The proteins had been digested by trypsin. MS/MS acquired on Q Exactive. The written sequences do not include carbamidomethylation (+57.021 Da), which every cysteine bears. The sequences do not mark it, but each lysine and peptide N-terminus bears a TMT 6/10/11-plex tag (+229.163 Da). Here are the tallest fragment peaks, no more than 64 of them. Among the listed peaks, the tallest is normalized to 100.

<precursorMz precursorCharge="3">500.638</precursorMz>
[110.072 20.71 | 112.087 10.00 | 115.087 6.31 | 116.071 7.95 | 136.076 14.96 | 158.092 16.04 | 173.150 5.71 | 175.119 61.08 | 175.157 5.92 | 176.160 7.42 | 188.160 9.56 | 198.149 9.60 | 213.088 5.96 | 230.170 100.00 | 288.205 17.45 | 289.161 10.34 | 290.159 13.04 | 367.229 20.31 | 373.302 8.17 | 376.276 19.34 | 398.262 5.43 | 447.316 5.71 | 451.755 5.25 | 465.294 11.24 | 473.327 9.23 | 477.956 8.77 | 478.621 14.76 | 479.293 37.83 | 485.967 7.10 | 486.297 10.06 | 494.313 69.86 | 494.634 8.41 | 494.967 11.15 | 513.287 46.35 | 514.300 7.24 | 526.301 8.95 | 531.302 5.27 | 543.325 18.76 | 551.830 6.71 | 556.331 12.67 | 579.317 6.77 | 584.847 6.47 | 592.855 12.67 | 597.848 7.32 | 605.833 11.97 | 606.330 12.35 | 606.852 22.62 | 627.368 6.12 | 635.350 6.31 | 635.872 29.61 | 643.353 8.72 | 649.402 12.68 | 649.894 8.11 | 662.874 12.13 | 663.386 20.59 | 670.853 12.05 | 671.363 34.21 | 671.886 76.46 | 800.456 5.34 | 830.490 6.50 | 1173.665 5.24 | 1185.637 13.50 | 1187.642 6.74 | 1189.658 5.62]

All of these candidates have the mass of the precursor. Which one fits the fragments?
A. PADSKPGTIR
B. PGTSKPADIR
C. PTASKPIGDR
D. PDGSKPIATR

Choice A, PADSKPGTIR. Ion types: b and y; matched: 12 for A, 6 for B, 3 for C and 3 for D.

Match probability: 0.99
What each peak is:
  112.087 Imm-R-17
  158.092 y(1)-17
  175.119 y(1)
  230.170 tag ion
  288.205 y(2)
  398.262 b(2)
  479.293 b(5)^2
  494.313 y(7)^2
  494.634 precursor-18^3
  494.967 precursor-17^3
  513.287 b(3)
  526.301 y(5)-17
  543.325 y(5)
  551.830 y(8)^2
  556.331 b(7)^2
  597.848 b(8)-18^2
  606.852 b(8)^2
  663.386 b(9)^2
  1173.665 y(9)